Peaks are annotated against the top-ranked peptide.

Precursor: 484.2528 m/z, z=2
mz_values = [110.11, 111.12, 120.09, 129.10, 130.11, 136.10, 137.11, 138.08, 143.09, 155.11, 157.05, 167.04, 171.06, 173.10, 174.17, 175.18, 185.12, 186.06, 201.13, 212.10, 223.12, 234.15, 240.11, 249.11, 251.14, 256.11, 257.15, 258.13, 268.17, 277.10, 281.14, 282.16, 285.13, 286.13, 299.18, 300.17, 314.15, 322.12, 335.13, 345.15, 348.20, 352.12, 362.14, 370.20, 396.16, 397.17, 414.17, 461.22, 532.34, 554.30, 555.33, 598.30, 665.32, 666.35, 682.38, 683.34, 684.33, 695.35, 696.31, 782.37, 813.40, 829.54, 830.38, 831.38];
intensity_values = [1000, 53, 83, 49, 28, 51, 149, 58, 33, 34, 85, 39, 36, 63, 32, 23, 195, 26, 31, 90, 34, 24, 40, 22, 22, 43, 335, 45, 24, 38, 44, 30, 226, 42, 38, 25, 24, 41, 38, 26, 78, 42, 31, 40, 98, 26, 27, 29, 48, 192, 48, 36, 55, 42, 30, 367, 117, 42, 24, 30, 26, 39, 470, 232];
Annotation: 120.09 = Imm-F, 185.12 = y1, 257.15 = a2, 281.14 = y2-H2O, 285.13 = b2, 299.18 = y2, 370.20 = y3, 396.16 = b3-H2O, 414.17 = b3, 554.30 = y5, 555.33 = y5 isotope, 598.30 = b5, 665.32 = y6-H2O, 683.34 = y6, 684.33 = y6 isotope, 813.40 = y7-NH3, 830.38 = y7, 831.38 = y7 isotope
Best candidate: HFEALANR[Label:13C(6)15N(4)] (confident, 99%)
Modified residues: a heavy SILAC label on R8; Calculated mass: 966.4911 Da; Precursor error: -0.0 ppm; Bonds covered: 6 of 7; Precursor neutral mass: 966.491 Da

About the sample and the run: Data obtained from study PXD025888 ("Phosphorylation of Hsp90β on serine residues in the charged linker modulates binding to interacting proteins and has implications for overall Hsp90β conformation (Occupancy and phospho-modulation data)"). Origin (species): Homo sapiens. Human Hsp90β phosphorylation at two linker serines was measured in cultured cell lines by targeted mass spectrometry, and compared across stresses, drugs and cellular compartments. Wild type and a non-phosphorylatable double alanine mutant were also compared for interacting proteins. Source instrument: Orbitrap Fusion. Fragments were measured at unit resolution, so match them within 0.5 m/z.